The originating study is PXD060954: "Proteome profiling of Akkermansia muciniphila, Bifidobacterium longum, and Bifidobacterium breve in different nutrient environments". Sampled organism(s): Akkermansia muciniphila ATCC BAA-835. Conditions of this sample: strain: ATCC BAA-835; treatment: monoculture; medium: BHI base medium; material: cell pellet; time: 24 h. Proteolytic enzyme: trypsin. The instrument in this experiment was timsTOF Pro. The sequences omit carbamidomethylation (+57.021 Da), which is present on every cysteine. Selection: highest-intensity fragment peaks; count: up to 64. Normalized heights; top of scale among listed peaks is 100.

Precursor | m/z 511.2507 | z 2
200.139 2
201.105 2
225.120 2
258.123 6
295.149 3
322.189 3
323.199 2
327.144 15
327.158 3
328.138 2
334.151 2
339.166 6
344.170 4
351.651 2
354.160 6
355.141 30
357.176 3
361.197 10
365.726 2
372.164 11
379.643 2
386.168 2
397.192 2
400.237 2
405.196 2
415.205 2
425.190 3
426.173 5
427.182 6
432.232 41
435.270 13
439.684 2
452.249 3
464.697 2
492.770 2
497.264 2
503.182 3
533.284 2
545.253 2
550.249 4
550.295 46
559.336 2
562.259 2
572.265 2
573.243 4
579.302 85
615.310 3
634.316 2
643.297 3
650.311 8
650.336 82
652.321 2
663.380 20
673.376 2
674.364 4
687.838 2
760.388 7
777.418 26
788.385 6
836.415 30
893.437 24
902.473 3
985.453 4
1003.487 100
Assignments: y2 +WR 361.20; y3 +A 432.23; y4 +F 579.30; y5 +A 650.34; y6 +W 836.42; y7 +G 893.44; b3 +QGW 372.16; y3-NH3 415.21; b3-NH3 355.14; b4-H2O 425.19; b4-NH3 426.17; b5-H2O 572.27; b5-NH3 573.24; b6-H2O 643.30; a3 344.17; WA internal 258.12
Proposed peptides:
  QGWAFAWR, 0.99
Modified residues: none | Theoretical neutral mass: 1020.4930 Da | Precursor error: -6.0 ppm | Bond coverage: 6 of 7 | Protein: Binding-protein-dependent transport systems inner membrane component (Amuc_0407, B2UND3) | Location: 188-195 | Observed mass: 1020.487 Da